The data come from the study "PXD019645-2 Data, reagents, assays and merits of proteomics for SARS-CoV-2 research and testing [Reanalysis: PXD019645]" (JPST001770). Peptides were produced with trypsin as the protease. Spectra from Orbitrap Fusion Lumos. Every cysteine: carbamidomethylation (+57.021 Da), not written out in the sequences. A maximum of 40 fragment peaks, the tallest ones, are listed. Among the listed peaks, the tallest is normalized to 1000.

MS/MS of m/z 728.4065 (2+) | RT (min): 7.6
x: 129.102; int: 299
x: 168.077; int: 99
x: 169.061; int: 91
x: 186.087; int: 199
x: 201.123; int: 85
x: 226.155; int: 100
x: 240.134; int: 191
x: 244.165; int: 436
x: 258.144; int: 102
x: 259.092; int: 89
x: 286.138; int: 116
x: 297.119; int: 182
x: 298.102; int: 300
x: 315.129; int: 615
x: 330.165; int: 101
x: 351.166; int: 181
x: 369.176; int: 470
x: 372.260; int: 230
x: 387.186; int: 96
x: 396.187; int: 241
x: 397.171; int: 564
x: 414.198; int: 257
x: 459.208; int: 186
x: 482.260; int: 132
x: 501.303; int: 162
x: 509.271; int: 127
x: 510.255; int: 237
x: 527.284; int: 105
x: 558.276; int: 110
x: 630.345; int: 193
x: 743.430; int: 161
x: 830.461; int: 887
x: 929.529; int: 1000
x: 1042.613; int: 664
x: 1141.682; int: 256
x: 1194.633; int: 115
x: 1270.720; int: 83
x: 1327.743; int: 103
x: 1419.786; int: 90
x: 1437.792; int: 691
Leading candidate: QGEVIVSIEEKPK - confident
PTMs: none | Monoisotopic mass: 1454.7981 Da | Precursor error: +0.3 ppm | Explained intensity: 88% | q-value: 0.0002 | Precursor neutral mass: 1454.798 Da
Assignments:
x: 129.102; int: 299; ann: y1-H2O
x: 168.077; int: 99; ann: b2-H2O
x: 169.061; int: 91; ann: b2-NH3
x: 186.087; int: 199; ann: b2
x: 201.123; int: 85; ann: internal SI
x: 226.155; int: 100; ann: y2-H2O
x: 240.134; int: 191; ann: internal EK-H2O
x: 244.165; int: 436; ann: y2
x: 258.144; int: 102; ann: internal EK
x: 259.092; int: 89; ann: internal EE
x: 286.138; int: 116; ann: internal GEV
x: 297.119; int: 182; ann: b3-H2O
x: 298.102; int: 300; ann: b3-NH3
x: 315.129; int: 615; ann: b3
x: 330.165; int: 101; ann: internal SIE
x: 351.166; int: 181; ann: ?
x: 369.176; int: 470; ann: internal EEK-H2O
x: 372.260; int: 230; ann: y3
x: 387.186; int: 96; ann: internal EEK
x: 396.187; int: 241; ann: b4-H2O
x: 397.171; int: 564; ann: b4-NH3
x: 414.198; int: 257; ann: b4
x: 459.208; int: 186; ann: internal SIEE
x: 482.260; int: 132; ann: ?
x: 501.303; int: 162; ann: y4
x: 509.271; int: 127; ann: b5-H2O
x: 510.255; int: 237; ann: b5-NH3
x: 527.284; int: 105; ann: b5
x: 558.276; int: 110; ann: ?
x: 630.345; int: 193; ann: y5
x: 743.430; int: 161; ann: y6
x: 830.461; int: 887; ann: y7
x: 929.529; int: 1000; ann: y8
x: 1042.613; int: 664; ann: y9
x: 1141.682; int: 256; ann: y10
x: 1194.633; int: 115; ann: b11-H2O
x: 1270.720; int: 83; ann: y11
x: 1327.743; int: 103; ann: y12
x: 1419.786; int: 90; ann: ?
x: 1437.792; int: 691; ann: ?